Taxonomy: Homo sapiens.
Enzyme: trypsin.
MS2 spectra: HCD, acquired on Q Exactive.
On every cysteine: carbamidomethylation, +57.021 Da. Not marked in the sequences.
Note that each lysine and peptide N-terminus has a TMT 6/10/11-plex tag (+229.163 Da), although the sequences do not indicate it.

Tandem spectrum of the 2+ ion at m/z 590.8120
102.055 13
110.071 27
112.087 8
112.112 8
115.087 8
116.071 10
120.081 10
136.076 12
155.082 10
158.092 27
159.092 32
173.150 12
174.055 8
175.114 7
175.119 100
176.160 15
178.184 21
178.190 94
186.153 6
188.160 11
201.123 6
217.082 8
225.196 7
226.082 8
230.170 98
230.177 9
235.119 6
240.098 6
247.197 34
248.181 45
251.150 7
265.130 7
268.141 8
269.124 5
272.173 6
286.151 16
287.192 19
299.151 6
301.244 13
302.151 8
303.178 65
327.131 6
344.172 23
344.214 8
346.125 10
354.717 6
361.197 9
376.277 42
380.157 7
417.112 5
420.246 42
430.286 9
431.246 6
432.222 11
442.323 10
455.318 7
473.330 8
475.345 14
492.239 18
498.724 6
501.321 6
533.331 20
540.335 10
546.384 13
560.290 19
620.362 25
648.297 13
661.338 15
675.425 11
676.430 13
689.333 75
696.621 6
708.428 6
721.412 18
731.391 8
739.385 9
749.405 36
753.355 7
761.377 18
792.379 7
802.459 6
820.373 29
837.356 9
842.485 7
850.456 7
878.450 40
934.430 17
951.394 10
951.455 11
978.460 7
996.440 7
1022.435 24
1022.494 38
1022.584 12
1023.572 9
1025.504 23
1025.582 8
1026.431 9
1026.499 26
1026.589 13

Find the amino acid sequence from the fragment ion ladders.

Precursor (2+) at m/z 590.8120: neutral mass 1179.609 Da.

y series read C-terminus first; origin at water plus a proton (19.018):
y1 175.119: +156.101 = R
y2 303.178: +128.059 = Q
y3 432.222: +129.044 = E
y5 648.297: +216.075 = a mass that would fit D + T, or E + S
y6 761.377: +113.080 = L/I
MH+ exceeds the last y ion by 419.24, corresponding to W(+3.99) with the terminal +229.16

In the b series, reading runs from the N-terminus and begins at a proton (1.007):
b1 420.246: +419.239 = W(+3.99) with the terminal +229.16
b2 533.331: +113.085 = L/I
b3 620.362: +87.031 = S
b4 749.405: +129.043 = E
b5 878.450: +129.045 = E
Whole peptide (MH+, less water) minus the last b ion: 284.16 = a mass that would fit Q + R

Record: peptide W[Trp->Kynurenin]LSEEQR, matched; mass 1179.609 Da, calculated. Telling L from I takes more than these masses.

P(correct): 90%
Annotation:
- 175.119: y1+
- 303.178: y2+
- 432.222: y3+
- 648.297: y5+
- 761.377: y6+
- 420.246: b1+
- 533.331: b2+
- 620.362: b3+
- 749.405: b4+
- 878.450: b5+
- 158.092: y1-NH3+
- 286.151: y2-NH3+
- 731.391: b4-H2O+
- 721.412: a4+
- 850.456: a5+
- 346.125: int SEE
- 102.055: immonium E
- 112.087: immonium R-NH3
- 159.092: immonium W
- 230.170: tag ion